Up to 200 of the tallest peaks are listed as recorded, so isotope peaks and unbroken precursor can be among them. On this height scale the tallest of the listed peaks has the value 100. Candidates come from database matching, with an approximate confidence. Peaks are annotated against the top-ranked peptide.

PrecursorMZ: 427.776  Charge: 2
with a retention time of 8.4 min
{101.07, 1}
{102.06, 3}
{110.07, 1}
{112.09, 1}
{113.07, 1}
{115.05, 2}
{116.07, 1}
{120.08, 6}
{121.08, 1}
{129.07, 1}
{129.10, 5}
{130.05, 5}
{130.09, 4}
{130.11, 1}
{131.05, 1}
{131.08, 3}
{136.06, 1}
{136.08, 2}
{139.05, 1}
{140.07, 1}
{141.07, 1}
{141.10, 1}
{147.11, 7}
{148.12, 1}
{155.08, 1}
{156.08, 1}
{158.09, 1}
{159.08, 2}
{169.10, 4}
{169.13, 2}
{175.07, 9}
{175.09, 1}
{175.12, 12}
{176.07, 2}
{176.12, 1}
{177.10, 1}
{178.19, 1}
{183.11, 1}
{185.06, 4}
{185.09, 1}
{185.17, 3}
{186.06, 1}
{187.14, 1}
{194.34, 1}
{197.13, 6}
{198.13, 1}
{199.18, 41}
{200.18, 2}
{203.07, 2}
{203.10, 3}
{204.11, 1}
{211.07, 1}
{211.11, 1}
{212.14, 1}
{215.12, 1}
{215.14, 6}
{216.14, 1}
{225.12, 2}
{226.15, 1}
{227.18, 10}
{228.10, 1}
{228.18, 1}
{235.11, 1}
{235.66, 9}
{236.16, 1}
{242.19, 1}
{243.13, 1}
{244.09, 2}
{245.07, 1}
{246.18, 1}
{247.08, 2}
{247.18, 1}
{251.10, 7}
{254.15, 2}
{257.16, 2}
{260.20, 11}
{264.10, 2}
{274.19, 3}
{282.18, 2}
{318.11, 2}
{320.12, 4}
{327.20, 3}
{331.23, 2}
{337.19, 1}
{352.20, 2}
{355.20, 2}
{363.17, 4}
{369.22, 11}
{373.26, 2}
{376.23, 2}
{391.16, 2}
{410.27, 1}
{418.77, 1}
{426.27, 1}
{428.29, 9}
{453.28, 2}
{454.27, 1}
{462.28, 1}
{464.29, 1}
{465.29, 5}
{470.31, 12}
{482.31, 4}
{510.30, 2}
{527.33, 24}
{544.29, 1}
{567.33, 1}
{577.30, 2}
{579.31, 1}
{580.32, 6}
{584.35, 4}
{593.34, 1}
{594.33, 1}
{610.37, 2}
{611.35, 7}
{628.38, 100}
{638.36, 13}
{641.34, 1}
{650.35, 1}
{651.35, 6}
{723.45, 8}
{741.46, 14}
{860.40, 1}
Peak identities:
y1 +R: 175.12
y2 +V: 274.19
y3 +V: 373.26
y4 +P: 470.31
y4++: 235.66
y5 +G: 527.33
y6 +T: 628.38
y7 +L: 741.46
b2 +LL: 227.18
y1-NH3: 158.09
y2-NH3: 257.16
y4-NH3: 453.28
y5-NH3: 510.30
y6-H2O: 610.37
y6-NH3: 611.35
y7-H2O: 723.45
b5-H2O: 464.29
a2: 199.18
parent-H2O++: 418.77
int(TG-CO): 131.08
int(TG-H2O): 141.07
int(GP): 155.08
int(TG): 159.08
int(PV-CO): 169.13
int(LT-CO): 187.14
int(PV): 197.13
int(LT): 215.14
int(GPV): 254.15
int(TGPV): 355.20
imm(R-NH3): 112.09
y1 isotope: 176.12
int(PV) isotope: 198.13
a2 isotope: 200.18
b2 isotope: 228.18
y4++ isotope: 236.16
Possible sequences:
1) LLTGPVVR (prob. 65%)
2) ILTGPVVR (prob. 35%)
Neutral mass: 853.537 Da

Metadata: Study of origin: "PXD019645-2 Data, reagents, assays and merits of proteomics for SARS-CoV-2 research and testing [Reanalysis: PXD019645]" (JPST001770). Protein cleavage by trypsin. The peptides were measured on Orbitrap Fusion Lumos.